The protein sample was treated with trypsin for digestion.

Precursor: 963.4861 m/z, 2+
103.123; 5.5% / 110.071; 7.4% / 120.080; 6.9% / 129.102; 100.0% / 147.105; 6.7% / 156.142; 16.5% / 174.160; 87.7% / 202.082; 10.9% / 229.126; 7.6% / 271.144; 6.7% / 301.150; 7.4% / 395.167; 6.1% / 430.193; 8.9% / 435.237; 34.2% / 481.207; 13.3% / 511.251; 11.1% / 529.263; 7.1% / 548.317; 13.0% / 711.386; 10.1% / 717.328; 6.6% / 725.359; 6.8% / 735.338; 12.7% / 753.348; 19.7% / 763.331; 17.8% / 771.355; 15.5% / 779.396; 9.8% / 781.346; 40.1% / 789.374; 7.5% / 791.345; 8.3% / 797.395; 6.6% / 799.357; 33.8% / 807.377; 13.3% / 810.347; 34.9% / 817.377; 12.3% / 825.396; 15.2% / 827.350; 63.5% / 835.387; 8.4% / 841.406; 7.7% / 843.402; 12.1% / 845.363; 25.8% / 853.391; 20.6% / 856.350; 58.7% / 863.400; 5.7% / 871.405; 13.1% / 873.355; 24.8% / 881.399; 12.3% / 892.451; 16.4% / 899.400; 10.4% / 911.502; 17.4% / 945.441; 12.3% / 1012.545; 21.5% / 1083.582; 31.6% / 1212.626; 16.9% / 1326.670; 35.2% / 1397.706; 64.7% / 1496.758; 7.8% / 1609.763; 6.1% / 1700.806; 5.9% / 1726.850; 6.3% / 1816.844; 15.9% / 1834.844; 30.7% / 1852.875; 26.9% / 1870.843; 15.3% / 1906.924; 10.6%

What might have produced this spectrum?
{"EVSNVANEATSLYLPYR": "secure, 99%"}

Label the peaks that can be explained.
| m/z | ion |
|---|---|
| 1397.706 | y(12) |
| 1326.670 | y(11) |
| 435.237 | y(3) |
| 1083.582 | y(9) |
| 1012.545 | y(8) |
| 911.502 | y(7) |
| 1212.626 | y(10) |
| 548.317 | y(4) |
| 511.251 | b(5)-H2O |
| 711.386 | y(5) |
| 430.193 | b(4) |
| 1496.758 | y(13) |
| 301.150 | int(VSN) |
| 529.263 | b(5) |
| 797.395 | y(14)-NH3^2+ |